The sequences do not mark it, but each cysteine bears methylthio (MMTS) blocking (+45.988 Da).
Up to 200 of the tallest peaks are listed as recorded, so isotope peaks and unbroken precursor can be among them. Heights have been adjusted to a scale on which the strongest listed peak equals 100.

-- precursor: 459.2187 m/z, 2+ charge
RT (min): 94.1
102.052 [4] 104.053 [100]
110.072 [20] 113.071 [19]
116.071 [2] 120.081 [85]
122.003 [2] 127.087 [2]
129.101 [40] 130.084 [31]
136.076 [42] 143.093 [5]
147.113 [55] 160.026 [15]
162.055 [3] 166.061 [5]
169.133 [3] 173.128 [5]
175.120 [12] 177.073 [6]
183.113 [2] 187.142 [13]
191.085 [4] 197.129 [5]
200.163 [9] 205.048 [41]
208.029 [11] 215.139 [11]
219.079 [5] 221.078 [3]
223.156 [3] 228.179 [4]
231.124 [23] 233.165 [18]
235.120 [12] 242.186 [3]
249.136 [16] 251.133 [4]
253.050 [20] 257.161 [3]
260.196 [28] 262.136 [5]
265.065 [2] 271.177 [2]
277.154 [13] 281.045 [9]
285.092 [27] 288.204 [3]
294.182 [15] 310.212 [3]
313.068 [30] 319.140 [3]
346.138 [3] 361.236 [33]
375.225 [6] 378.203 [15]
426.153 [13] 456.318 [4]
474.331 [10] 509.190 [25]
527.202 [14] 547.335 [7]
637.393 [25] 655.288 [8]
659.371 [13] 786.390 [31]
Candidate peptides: {"MCYLTIK": "99%"}
Mods: only the fixed ones | Molecular formula: C40H68N8O10S3 | Precursor mass error: +0.9 ppm | Matched intensity: 39% | Bond coverage: 5 of 6 | Stretches of unproven order: L4-T5
Annotation:
ion	m/z
Imm-M	104.05
y_1-NH3	130.08
Imm-Y	136.08
y_1	147.11
y_2-H2O	242.19
a_2	253.05
y_2	260.20
b_2	281.05
YLT internal	378.20
CYL internal	426.15
y_4-H2O	456.32
y_4	474.33
CYLT internal	527.20
y_5	637.39
y_6	786.39

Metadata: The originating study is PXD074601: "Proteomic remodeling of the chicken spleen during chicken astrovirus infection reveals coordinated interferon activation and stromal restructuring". Sample origin: Gallus gallus. Spleen homogenized in SDS buffer, FASP digestion with trypsin/LysC after TCEP reduction and MMTS alkylation; nanoAcquity UPLC RP-18 160 min gradient, Q Exactive, data-dependent top-12 MS/MS, label-free quantification. Digestion: trypsin. Instrument used: Q Exactive.